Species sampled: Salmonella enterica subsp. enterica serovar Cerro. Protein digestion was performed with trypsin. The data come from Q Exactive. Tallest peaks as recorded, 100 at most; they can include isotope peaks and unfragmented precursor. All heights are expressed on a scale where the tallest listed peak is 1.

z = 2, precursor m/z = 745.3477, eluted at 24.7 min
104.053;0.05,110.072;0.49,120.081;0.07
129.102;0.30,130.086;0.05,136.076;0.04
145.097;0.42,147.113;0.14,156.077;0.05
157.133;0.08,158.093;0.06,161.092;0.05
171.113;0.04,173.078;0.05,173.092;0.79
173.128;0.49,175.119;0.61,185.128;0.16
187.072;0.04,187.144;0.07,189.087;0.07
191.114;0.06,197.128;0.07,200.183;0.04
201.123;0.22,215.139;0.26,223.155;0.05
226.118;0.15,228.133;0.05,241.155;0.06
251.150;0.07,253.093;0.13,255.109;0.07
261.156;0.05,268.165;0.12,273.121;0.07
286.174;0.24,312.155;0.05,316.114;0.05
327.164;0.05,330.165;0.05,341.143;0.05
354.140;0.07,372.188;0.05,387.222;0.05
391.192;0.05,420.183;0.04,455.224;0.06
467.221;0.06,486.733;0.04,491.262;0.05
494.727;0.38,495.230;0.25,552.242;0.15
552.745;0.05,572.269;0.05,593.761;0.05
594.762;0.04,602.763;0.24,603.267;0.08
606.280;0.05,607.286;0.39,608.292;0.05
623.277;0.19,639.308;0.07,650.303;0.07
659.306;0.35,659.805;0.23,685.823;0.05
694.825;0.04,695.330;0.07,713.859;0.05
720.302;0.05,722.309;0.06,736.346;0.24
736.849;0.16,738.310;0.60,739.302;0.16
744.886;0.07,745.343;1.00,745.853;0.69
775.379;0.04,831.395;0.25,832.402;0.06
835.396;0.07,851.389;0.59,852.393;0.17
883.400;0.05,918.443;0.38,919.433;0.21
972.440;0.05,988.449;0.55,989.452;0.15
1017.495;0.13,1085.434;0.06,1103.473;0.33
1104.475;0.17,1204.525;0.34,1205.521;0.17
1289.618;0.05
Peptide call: TALTDHLDTM(+15.99)AER - 99%
Explained intensity: 60%
Precursor neutral mass: 1488.681 Da
Matched peaks: 104.053 imm M, 110.072 imm H, 145.097 a2, 157.133 AL-CO internal, 158.093 y1-NH3, 173.092 b2, 175.119 y1, 185.128 AL internal, 187.144 LT-CO internal, 197.128 LT-H2O internal, 215.139 LT internal, 223.155 HL-CO internal, 251.150 HL internal, 253.093 DH internal, 268.165 b3-H2O, 286.174 b3, 312.155 LTD-H2O internal, 330.165 LTD internal, 354.140 TDH internal, 387.222 b4, 467.221 LTDH internal, 494.727 y8(2+), 495.230 y8(2+)+i, 552.242 y9(2+), 552.745 y9(2+)+i, 593.761 y10-H2O(2+), 602.763 y10(2+), 603.267 y10(2+)+i, 623.277 y5, 639.308 b6, 650.303 y11-H2O(2+), 659.306 y11(2+), 659.805 y11(2+)+i, 685.823 y12-H2O(2+), 694.825 y12(2+), 695.330 y12(2+)+i, 720.302 y6-H2O, 736.346 p-H2O(2+), 736.849 p-H2O(2+)+i, 738.310 y6, 851.389 y7, 852.393 y7+i, 988.449 y8, 989.452 y8+i, 1103.473 y9, 1104.475 y9+i, 1204.525 y10, 1205.521 y10+i